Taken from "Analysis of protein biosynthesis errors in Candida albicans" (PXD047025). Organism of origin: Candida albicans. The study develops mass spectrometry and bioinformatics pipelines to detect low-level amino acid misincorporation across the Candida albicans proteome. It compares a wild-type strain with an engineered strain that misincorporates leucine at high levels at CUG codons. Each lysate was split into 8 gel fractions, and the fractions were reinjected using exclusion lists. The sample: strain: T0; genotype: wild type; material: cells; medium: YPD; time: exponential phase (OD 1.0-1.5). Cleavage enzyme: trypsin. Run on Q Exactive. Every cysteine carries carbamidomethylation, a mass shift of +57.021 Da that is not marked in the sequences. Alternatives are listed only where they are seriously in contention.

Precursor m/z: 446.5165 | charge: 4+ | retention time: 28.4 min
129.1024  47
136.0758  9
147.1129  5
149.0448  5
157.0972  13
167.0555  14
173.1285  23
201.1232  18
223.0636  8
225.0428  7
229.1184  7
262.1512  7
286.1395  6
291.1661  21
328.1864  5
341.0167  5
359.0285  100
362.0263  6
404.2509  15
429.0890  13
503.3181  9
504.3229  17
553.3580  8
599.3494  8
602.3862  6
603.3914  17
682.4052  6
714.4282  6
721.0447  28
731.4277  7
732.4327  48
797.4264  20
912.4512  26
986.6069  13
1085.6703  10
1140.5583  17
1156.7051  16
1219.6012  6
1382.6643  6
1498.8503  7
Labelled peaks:
- 147.1129: y1
- 404.2509: y3
- 986.6069: y8
- 1085.6703: y9
- 1156.7051: y10
- 1498.8503: y13
- 157.0972: b2
- 129.1024: a2
Call: VGKNEVAVVLRVDKEK, fairly confident, 90%
Modifications: none | Calculated mass: 1782.0363 Da | Error: +0.3 ppm | Bonds covered: 7 of 15 | Species: Candida albicans | Order not shown by the fragments: V1-G2, N4-V6, V9-D13, K14-E15